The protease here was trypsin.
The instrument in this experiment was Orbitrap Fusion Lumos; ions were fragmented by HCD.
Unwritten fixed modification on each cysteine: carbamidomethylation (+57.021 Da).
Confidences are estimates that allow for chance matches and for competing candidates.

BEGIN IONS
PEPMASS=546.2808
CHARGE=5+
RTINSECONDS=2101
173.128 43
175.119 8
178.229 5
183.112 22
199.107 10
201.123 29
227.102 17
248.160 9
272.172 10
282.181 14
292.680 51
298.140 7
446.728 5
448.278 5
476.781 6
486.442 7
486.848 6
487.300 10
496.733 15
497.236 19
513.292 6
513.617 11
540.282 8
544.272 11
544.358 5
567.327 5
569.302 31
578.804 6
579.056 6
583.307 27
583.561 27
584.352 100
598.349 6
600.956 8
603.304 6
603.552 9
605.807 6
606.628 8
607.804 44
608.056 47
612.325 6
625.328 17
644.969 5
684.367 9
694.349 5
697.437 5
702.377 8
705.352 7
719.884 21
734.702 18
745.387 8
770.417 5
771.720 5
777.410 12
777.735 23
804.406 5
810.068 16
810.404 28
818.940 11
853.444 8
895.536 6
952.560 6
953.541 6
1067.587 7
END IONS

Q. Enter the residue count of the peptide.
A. Its length is 26 residues.

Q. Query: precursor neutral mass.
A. 2726.368 Da, obtained as 5 × (m/z − 1.00728).

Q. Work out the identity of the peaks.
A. 175.119 = y1 +R; 272.172 = y2 +P; 487.300 = y4 +SK; 584.352 = y5 +P; 292.680 = y5++; 697.437 = y6 +L; 895.536 = y8 +PT; 448.278 = y8++; 952.560 = y9 +G; 476.781 = y9++; 1067.587 = y10 +D; 598.349 = y11++ +K; 684.367 = y13++ +GD; 719.884 = y14++ +A; 770.417 = y15++ +T; 818.940 = y16++ +P; 734.702 = y21+++; 810.068 = y23+++ +PE; 486.442 = y23^5; 201.123 = b2 +VT; 567.327 = y5-NH3; 853.444 = y17-H3PO4++; 183.112 = b2-H2O; 282.181 = b3-H2O; 173.128 = a2; 199.107 = int. PT; 227.102 = int. PE; 298.140 = int. PEA; 497.236 = int. PEAQA; 625.328 = int. PEAQAK; 810.404 = y23+++ isotope

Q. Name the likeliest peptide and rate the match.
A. VTVPEAQAKS(+79.97)PTAGDKDGPTLPSKPR
Assignment confidence: firm, 98%